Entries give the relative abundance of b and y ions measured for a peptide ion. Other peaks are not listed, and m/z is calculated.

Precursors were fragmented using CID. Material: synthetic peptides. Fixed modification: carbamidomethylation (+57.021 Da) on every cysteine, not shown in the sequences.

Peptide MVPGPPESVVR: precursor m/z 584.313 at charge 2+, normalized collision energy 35
175.119 ... 1 y1+
231.116 ... 1 b2+
274.187 ... 1 y2+
328.169 ... 1 b3+
373.256 ... 1 y3+
385.190 ... 1 b4+
392.222 ... 1 y7++
460.288 ... 1 y4+
469.259 ... 100 y9++
482.243 ... 1 b5+
518.793 ... 1 y10++
686.383 ... 1 y6+
783.436 ... 1 y7+
840.457 ... 1 y8+
894.439 ... 1 b9+
937.510 ... 6 y9+
993.507 ... 1 b10+
1036.579 ... 1 y10+

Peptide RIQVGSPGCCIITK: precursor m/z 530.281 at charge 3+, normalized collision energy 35
147.113 ... 1 y1+
181.126 ... 1 y3++
248.160 ... 9 y2+
249.163 ... 2 b4++
270.192 ... 2 b2+
277.674 ... 2 b5++
317.683 ... 1 y5++
321.190 ... 8 b6++
361.245 ... 10 y3+
369.716 ... 1 b7++
398.227 ... 20 b8++
398.251 ... 20 b3+
426.209 ... 1 y7++
474.736 ... 100 y8++
478.243 ... 8 b9++
497.319 ... 12 b4+
518.252 ... 22 y9++
546.762 ... 5 y10++
554.341 ... 6 b5+
558.258 ... 3 b10++
596.297 ... 4 y11++
614.800 ... 6 b11++
634.359 ... 11 y5+
641.373 ... 45 b6+
660.326 ... 2 y12++
671.342 ... 14 b12++
716.868 ... 1 y13++
721.866 ... 13 b13++
738.426 ... 2 b7+
794.390 ... 8 y6+
795.447 ... 4 b8+
851.411 ... 13 y7+
948.464 ... 10 y8+
955.478 ... 1 b9+
1035.496 ... 1 y9+
1092.518 ... 1 y10+

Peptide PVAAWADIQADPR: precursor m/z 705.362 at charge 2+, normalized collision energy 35
197.128 ... 1 b2+
268.166 ... 9 b3+
272.172 ... 80 y2+
339.203 ... 12 b4+
350.193 ... 1 y6++
387.199 ... 4 y3+
407.706 ... 1 y7++
443.225 ... 1 y8++
458.236 ... 5 y4+
525.282 ... 17 b5+
536.265 ... 1 y9++
586.294 ... 14 y5+
596.319 ... 15 b6+
607.302 ... 2 y11++
656.836 ... 1 y12++
699.378 ... 1 y6+
711.346 ... 6 b7+
814.405 ... 26 y7+
824.430 ... 13 b8+
885.442 ... 42 y8+
952.489 ... 12 b9+
1023.526 ... 12 b10+
1071.522 ... 32 y9+
1138.553 ... 100 b11+
1142.559 ... 11 y10+
1213.596 ... 20 y11+
1235.605 ... 1 b12+
1312.664 ... 1 y12+

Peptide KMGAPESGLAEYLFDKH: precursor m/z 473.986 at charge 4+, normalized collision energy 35
142.589 ... 1 y2++
156.077 ... 9 y1+
159.086 ... 1 b3++
194.604 ... 1 b4++
200.103 ... 1 y3++
243.131 ... 8 b5++
260.143 ... 5 b2+
273.637 ... 3 y4++
274.810 ... 1 y6+++
284.172 ... 2 y2+
307.652 ... 22 b6++
317.164 ... 1 b3+
330.179 ... 3 y5++
341.503 ... 4 y8+++
351.168 ... 13 b7++
379.198 ... 4 y9+++
379.679 ... 8 b8++
388.201 ... 44 b4+
398.205 ... 7 y10+++
399.199 ... 5 y3+
411.711 ... 13 y6++
427.215 ... 62 y11+++
436.221 ... 10 b9++
485.254 ... 8 b5+
502.581 ... 19 y13+++
511.751 ... 39 y8++
526.260 ... 5 y14+++
536.261 ... 3 b11++
545.267 ... 6 y15+++
546.267 ... 12 y4+
568.293 ... 30 y9++
588.947 ... 3 y16+++
596.803 ... 48 y10++
614.297 ... 17 b6+
617.792 ... 6 b12++
640.320 ... 100 y11++
659.351 ... 3 y5+
674.334 ... 2 b13++
701.329 ... 2 b7+
704.841 ... 7 y12++
758.350 ... 3 b8+
805.382 ... 1 b15++
817.396 ... 1 y15++
822.414 ... 1 y6+
869.429 ... 1 b16++
871.434 ... 1 b9+
942.471 ... 1 b10+
951.457 ... 1 y7+
1022.494 ... 1 y8+
1071.514 ... 1 b11+
1135.578 ... 1 y9+

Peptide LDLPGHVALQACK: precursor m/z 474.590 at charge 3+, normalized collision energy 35
147.113 ... 1 y1+
154.075 ... 1 y2++
229.118 ... 16 b2+
253.623 ... 1 y4++
307.143 ... 1 y2+
310.165 ... 2 y5++
317.171 ... 1 b6++
342.202 ... 10 b3+
345.684 ... 1 y6++
366.706 ... 1 b7++
378.181 ... 3 y3+
395.218 ... 1 y7++
402.224 ... 3 b8++
439.255 ... 1 b4+
458.766 ... 2 b9++
463.747 ... 2 y8++
492.258 ... 5 y9++
496.277 ... 1 b5+
506.239 ... 6 y4+
522.795 ... 1 b10++
540.785 ... 100 y10++
558.314 ... 1 b11++
597.327 ... 60 y11++
619.323 ... 5 y5+
633.336 ... 1 b6+
638.329 ... 1 b12++
654.840 ... 32 y12++
690.360 ... 3 y6+
732.404 ... 1 b7+
789.429 ... 1 y7+
803.441 ... 1 b8+
916.525 ... 1 b9+
926.488 ... 1 y8+
983.509 ... 1 y9+
1115.621 ... 1 b11+